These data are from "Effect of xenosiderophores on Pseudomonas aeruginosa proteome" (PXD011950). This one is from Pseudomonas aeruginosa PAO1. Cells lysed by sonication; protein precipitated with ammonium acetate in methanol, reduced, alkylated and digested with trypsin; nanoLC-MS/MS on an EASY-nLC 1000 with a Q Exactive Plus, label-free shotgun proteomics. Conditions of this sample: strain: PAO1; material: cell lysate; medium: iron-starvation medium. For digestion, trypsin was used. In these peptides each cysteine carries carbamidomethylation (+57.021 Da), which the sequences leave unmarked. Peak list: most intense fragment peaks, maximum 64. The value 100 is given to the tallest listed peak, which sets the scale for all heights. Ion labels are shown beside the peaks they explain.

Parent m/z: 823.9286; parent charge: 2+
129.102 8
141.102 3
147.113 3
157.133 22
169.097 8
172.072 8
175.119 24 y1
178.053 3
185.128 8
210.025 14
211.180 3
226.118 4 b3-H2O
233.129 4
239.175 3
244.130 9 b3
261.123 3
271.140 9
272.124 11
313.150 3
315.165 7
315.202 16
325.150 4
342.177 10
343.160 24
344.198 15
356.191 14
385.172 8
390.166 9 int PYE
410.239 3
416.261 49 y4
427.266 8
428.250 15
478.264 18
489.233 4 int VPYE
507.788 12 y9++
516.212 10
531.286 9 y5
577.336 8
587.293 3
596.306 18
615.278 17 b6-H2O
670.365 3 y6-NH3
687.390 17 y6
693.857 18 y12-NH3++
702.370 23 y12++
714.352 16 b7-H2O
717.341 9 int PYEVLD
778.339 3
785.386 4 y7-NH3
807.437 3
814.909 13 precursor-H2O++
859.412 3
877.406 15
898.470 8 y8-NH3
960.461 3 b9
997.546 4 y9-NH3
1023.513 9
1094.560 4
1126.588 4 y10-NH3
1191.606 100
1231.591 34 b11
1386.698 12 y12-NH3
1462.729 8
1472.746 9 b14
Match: SGVPYEVLDRDGIAR
Certainty: 90%
Runners-up: none in contention
Modifications: none | Monoisotopic mass: 1645.8424 Da | Share of listed intensity explained: 41% | Bond coverage: 6 of 14 | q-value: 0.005 | Protein: D-amino acid dehydrogenase 1 (dadA1, Q9HTQ0) | Residues: 160-174 | Residues whose order the peaks leave open: S1-V3, P4-E6, V7-D9, G12-A14